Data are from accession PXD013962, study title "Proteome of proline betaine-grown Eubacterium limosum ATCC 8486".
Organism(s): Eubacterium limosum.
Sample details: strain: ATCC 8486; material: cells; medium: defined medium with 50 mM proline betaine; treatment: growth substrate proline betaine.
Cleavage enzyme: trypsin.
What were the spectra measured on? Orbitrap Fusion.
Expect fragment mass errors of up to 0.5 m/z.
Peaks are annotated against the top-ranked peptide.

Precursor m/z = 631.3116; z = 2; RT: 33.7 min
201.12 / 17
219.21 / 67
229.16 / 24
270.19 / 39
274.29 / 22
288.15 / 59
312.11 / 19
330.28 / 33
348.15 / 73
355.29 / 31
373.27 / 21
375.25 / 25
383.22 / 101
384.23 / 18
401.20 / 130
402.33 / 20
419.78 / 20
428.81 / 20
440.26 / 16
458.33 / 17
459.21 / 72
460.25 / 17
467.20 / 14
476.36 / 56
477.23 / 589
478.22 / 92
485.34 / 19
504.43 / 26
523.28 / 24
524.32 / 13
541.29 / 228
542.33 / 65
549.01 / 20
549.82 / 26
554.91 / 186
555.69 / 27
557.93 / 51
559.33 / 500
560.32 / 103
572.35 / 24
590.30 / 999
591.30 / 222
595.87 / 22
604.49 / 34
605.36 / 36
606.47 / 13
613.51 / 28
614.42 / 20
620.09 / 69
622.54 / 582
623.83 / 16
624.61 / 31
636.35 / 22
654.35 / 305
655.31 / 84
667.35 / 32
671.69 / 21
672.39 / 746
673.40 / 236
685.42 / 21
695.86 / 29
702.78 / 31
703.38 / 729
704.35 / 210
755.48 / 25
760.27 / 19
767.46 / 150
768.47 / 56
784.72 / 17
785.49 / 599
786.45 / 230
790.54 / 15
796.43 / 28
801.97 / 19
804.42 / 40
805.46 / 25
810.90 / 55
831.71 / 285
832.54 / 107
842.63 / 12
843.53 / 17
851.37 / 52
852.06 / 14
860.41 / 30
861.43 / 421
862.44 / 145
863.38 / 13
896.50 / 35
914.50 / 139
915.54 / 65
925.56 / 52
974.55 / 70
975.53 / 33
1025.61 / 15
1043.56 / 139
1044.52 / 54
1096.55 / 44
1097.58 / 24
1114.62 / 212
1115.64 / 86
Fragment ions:
219.21: y2
348.15: y3
477.23: y4
590.30: y5
703.38: y6
804.42: y7
861.43: y8
974.55: y9
288.15: b3
401.20: b4
559.33: b6
672.39: b7
785.49: b8
914.50: b9
1043.56: b10
1114.62: b11
459.21: y4-H2O
572.35: y5-H2O
685.42: y6-H2O
270.19: b3-H2O
383.22: b4-H2O
541.29: b6-H2O
654.35: b7-H2O
767.46: b8-H2O
896.50: b9-H2O
1096.55: b11-H2O
373.27: a4
622.54: p-H2O++
384.23: b4-H2O isotope
402.33: b4 isotope
460.25: y4-H2O isotope
478.22: y4 isotope
542.33: b6-H2O isotope
560.32: b6 isotope
591.30: y5 isotope
655.31: b7-H2O isotope
673.40: b7 isotope
704.35: y6 isotope
768.47: b8-H2O isotope
805.46: y7 isotope
862.44: y8 isotope
915.54: b9 isotope
975.53: y9 isotope
1044.52: b10 isotope
1097.58: b11-H2O isotope
1115.64: b11 isotope
Shortlist:
* GETIGTIIEEAE | very high, 99%
PTMs: none | Calculated monoisotopic mass: 1260.6085 Da | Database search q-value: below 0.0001 | Taxon: Eubacterium limosum | Measured neutral mass: 1260.609 Da | Order taken from the database: G1-T3